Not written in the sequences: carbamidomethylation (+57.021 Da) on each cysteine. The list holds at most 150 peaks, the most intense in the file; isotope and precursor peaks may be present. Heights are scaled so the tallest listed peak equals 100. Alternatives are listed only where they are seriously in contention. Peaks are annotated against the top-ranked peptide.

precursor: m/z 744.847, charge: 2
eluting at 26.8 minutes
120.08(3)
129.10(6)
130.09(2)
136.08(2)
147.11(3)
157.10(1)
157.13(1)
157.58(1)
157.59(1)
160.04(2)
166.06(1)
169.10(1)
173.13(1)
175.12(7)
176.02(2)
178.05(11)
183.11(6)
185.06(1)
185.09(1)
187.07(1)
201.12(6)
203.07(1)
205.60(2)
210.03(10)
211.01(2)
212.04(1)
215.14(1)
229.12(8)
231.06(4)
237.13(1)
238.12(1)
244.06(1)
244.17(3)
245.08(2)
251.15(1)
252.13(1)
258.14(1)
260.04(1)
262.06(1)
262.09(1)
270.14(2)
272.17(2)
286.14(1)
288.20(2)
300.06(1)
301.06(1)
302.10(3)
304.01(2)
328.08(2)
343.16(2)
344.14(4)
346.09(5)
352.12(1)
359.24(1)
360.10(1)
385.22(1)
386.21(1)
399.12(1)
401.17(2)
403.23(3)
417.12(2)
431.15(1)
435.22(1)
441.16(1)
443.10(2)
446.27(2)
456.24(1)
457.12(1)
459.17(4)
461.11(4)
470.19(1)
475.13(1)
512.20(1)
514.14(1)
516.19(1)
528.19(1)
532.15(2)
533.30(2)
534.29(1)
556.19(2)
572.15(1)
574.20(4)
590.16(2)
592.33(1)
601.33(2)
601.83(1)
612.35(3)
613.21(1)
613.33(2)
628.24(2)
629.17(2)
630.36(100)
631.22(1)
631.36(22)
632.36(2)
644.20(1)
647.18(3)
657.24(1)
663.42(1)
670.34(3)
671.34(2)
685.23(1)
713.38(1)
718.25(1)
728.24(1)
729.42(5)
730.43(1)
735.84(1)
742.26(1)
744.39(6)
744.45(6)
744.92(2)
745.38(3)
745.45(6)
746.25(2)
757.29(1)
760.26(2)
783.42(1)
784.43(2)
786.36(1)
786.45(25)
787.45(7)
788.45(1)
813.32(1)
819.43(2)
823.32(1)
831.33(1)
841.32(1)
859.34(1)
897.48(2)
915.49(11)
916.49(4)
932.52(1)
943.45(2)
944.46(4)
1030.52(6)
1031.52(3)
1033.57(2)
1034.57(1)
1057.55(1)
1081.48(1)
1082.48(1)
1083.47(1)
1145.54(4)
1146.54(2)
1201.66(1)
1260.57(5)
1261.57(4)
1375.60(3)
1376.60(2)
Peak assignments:
mz,ion
175.12,y1
288.20,y2
359.24,y3
446.27,y4
533.30,y5
630.36,y6
729.42,y7
786.45,y8
915.49,y9
1030.52,y10
1145.54,y11
1260.57,y12
1375.60,y13
229.12,b2
344.14,b3
459.17,b4
574.20,b5
760.26,b7
859.34,b8
612.35,y6-18
613.33,y6-17
897.48,y9-18
441.16,b4-18
556.19,b5-18
685.23,b6-18
742.26,b7-18
841.32,b8-18
201.12,a2
831.33,a8
735.84,precursor-18^2+
129.10,GV-28 internal
157.10,GV internal
185.09,PS internal
187.07,EG internal
203.07,DD-28 internal
231.06,DD internal
245.08,DE internal
286.14,EGV internal
302.10,DEG internal
343.16,PSSA internal
346.09,DDD internal
360.10,DDE internal
401.17,DEGV internal
417.12,DDEG internal
456.24,PSSAL internal
461.11,DDDD internal
475.13,DDDE internal
631.36,y6 iso1
632.36,y6 iso2
730.43,y7 iso1
787.45,y8 iso1
788.45,y8 iso2
916.49,y9 iso1
1031.52,y10 iso1
1146.54,y11 iso1
1261.57,y12 iso1
1376.60,y13 iso1
Candidate: LDDDDEGVPSSALR
Estimated confidence: 0.99
PTMs: none; Elemental formula: C60H97N17O27; Monoisotopic mass: 1487.6740 Da; Intensity explained: 64%; Cleavages seen: 13 of 13; Taxon: Homo sapiens; Order not fixed by the main ion series: none

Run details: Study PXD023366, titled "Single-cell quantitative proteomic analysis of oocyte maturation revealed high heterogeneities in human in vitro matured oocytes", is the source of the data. Sample from Homo sapiens. Sample details: material: oocyte (single cell); time: metaphase II; treatment: in vitro maturation. Digestion: trypsin. The instrument in this experiment was Q Exactive HF; ions were fragmented by HCD.